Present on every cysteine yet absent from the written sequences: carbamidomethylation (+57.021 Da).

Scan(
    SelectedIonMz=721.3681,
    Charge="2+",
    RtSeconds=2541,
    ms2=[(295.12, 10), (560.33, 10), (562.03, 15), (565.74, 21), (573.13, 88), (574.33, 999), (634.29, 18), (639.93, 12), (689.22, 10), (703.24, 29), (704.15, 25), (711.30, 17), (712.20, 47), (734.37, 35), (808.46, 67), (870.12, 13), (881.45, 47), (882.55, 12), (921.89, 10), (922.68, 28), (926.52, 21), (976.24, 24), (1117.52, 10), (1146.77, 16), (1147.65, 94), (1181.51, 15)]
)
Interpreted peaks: 808.46 y7; 922.68 y8 +N; 1147.65 y10 +PQ; 574.33 y10²⁺; 295.12 b2 +YM; 634.29 b5 +PQN; 1117.52 b9; 703.24 a6
Matches:
1) YMPQNPCIIATK[Label:13C(6)]	0.99
Molecular formula: C57[13C]6H102N16O18S2
Explained intensity: 74%
Backbone bonds with an ion: 4 of 11
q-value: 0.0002
Protein match: Histone-binding protein RBBP4 (Rbbp4, Q60972)
Protein positions: 132-143
Protein's organism: Mus musculus
Precursor neutral mass: 1440.722 Da
Order taken from the database: Y1-M2, P3-Q4, P6-I9, A10-K12

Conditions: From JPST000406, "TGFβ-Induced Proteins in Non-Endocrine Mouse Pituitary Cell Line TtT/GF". Sample organism: Mus musculus. Recorded for this sample: strain: TtT/GF; material: cultured cells; silac mix: vehicle (light) and TGFβ (heavy); fraction: fraction 22. Protease used: trypsin. Spectra from LTQ Orbitrap. Fragments were measured at unit resolution, so match them within 0.5 m/z.